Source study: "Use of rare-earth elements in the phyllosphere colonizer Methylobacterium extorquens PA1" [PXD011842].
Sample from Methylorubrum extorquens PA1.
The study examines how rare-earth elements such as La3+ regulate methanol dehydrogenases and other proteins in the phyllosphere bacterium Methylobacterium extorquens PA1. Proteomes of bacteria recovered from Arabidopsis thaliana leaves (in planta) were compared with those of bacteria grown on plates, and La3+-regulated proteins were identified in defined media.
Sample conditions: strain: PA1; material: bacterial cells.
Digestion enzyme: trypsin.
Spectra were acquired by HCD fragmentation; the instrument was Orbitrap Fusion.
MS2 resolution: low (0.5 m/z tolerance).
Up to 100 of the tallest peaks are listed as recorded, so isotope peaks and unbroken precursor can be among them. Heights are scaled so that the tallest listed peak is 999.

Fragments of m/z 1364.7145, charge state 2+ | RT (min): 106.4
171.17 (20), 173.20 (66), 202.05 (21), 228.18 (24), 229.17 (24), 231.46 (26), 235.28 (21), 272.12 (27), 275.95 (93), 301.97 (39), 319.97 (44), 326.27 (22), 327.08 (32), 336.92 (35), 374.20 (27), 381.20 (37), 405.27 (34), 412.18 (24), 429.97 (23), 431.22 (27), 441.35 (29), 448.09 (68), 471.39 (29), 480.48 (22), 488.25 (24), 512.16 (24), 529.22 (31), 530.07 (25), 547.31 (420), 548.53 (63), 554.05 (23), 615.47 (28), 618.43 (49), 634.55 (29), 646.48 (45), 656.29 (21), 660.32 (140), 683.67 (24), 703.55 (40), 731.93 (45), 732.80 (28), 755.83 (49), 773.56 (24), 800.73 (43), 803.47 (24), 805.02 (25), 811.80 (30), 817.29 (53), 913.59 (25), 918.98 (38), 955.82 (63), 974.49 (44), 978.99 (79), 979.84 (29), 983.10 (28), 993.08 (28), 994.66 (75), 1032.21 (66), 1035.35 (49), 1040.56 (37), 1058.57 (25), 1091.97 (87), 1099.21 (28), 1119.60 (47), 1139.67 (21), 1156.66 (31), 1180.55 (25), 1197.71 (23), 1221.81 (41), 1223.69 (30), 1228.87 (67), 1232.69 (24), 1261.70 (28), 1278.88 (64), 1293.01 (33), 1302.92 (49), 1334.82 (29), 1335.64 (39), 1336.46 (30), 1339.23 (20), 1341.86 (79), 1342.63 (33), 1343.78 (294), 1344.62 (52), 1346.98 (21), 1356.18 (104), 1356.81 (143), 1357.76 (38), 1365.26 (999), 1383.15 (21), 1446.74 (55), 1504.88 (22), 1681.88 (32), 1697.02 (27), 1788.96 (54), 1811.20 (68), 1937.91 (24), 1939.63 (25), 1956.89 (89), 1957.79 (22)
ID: (+43.01)-EFQVLLPANELEDRLNTELSNIK [0.40]
Precursor neutral mass: 2727.414 Da
Fragment annotation: b1 173.20, b2-H2O 301.97, b2 319.97, y3 374.20, b3-NH3 431.22, b3 448.09, b4-H2O 529.22, b4 547.31, b5 660.32, y6 703.55, b6 773.56, a8 913.59, y17++ 978.99, y18++ 1035.35, y19++ 1091.97, a10 1156.66, y22++ 1278.88, y11 1302.92, b15 1811.20, y17-H2O 1937.91